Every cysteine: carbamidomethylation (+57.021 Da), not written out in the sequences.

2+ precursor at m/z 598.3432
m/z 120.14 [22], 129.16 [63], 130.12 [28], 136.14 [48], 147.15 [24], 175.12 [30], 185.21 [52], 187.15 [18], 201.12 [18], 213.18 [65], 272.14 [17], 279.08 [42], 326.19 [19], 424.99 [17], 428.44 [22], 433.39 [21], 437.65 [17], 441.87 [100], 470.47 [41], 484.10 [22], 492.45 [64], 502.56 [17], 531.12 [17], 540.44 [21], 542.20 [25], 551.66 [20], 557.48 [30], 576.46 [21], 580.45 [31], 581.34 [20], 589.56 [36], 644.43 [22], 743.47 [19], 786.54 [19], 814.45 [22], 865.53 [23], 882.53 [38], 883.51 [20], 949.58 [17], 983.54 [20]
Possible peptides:
* IVTPLDERPR (0.99)
Modified residues: none; Chemical formula: C52H90N16O16; Precursor mass error: -0.2 ppm; Intensity explained: 43%; Protein match: SH3 domain-containing protein 19 (Sh3d19, Q91X43); Protein positions: 470-479; Observed mass: 1194.672 Da
Assignments: 441.87: y7^2+; 213.18: b2; 492.45: y8^2+; 185.21: a2; 882.53: y7; 589.56: precursor-18^2+; 557.48: y4; 175.12: y1; 865.53: y7-17; 428.44: y3; 983.54: y8; 883.51: y7 M+1; 272.14: y2

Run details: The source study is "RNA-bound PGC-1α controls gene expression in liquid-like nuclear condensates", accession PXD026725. The sample originates from Mus musculus. Digestion of the proteins employed trypsin. Fragment tolerance: 0.5 m/z.